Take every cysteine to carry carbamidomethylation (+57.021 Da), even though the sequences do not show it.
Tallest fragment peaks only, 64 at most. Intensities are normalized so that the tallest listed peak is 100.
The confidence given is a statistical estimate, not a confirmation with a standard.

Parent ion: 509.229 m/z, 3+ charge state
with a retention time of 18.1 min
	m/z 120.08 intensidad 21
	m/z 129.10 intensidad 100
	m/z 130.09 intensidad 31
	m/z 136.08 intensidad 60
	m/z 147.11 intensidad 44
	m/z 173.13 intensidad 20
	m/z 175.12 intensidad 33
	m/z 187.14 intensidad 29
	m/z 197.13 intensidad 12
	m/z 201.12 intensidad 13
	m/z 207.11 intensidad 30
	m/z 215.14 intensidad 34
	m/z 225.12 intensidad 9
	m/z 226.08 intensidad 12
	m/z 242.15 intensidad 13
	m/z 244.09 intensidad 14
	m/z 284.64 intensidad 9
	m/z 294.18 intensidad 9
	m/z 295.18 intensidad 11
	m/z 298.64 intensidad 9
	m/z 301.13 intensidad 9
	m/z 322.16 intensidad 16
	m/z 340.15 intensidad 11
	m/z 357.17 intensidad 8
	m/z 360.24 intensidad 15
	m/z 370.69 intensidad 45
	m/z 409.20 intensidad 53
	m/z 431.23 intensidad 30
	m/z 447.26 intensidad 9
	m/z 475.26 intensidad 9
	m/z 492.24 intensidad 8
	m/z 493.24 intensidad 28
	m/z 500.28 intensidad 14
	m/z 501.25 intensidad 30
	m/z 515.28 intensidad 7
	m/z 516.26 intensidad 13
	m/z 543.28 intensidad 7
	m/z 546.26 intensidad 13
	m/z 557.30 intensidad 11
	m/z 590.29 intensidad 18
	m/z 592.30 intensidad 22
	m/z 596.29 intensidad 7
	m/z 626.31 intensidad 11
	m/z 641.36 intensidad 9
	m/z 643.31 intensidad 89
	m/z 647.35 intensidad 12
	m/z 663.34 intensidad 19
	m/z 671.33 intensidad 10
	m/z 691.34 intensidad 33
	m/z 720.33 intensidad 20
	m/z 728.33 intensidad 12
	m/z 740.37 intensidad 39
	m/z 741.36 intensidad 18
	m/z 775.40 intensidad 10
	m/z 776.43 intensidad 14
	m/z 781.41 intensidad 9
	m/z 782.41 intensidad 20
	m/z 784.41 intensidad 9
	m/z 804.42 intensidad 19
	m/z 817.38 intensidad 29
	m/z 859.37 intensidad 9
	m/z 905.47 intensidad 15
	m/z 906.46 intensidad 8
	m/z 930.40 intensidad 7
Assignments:
147.11: y1
728.33: y6
859.37: y7
930.40: y8
298.64: b5++
129.10: y1-H2O
130.09: y1-NH3
136.08: Y immonium
Candidates:
1. SKDQHAMGMETYK (90%)
Formula: C63H100N18O22S2; Calculated monoisotopic mass: 1524.6701 Da; Bond coverage: 4 of 12; From protein: Ubiquitin carboxyl-terminal hydrolase 34 (Usp34, Q6ZQ93); Residues: 1075-1087; Observed mass: 1524.665 Da; Order not shown by the fragments: S1-H5, G8-Y12

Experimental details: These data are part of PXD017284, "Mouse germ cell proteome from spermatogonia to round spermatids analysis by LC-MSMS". Sample organism: Mus musculus. The sample: material: male germ cells; time: round spermatids; fraction: fraction 1. Peptides were produced with trypsin as the protease. Peptides were fragmented with HCD and the spectra were recorded on Q Exactive HF.